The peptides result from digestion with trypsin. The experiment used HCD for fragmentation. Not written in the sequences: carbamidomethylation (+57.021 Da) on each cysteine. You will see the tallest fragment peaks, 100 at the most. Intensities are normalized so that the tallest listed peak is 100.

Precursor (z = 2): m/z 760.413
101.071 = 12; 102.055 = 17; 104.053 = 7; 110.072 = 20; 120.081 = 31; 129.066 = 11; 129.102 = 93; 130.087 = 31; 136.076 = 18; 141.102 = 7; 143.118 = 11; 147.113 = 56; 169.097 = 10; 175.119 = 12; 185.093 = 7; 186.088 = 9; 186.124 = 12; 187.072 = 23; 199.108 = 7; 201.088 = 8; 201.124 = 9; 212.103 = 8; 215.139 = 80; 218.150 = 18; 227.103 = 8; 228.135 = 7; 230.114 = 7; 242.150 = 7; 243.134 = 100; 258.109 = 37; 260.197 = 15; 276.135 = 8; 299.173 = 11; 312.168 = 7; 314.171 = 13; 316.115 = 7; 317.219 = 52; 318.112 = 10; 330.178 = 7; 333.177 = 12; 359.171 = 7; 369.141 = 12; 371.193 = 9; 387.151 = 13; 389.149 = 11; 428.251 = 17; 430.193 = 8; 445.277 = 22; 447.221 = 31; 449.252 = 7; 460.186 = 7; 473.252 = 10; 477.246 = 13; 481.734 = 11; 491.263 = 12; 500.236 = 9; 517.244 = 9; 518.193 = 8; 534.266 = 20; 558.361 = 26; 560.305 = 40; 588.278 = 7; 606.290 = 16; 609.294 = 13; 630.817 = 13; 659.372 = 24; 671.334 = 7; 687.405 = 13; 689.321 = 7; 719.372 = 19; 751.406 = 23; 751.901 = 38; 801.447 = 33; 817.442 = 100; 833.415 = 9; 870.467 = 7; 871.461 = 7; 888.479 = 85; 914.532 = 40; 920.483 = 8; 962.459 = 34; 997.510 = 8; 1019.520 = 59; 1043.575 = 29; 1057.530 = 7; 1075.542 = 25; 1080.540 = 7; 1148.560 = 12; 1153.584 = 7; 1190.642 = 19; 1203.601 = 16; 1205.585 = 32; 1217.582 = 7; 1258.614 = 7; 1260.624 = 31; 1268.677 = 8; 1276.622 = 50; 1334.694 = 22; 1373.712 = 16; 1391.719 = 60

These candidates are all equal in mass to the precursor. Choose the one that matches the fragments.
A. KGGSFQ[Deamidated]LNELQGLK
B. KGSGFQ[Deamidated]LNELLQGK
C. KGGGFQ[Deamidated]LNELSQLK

KGGSFQ[Deamidated]LNELQGLK, labeled A. b and y ions matched to peaks: 25 for A, 20 for B and 8 for C.

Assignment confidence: 0.99
Annotation:
101.07 Imm-Q
102.06 Imm-E
120.08 Imm-F
129.10 y1-H2O
130.09 y1-NH3
147.11 y1
169.10 b2-NH3
186.12 b2
260.20 y2
299.17 LQG internal
312.17 b4-H2O
317.22 y3
330.18 b4
371.19 ELQ internal
428.25 y4-NH3
445.28 y4
449.25 y8-NH3²⁺
477.25 b5
481.73 b9²⁺
558.36 y5
588.28 b6-H2O
606.29 b6
630.82 b12²⁺
687.41 y6
719.37 b7
751.41 parent-H2O²⁺
751.90 parent-NH3²⁺
801.45 y7
833.42 b8
914.53 y8
962.46 b9
1043.58 y9
1057.53 b10-H2O
1075.54 b10
1190.64 y10
1203.60 b11
1260.62 b12
1334.69 y12
1373.71 b13
1391.72 y13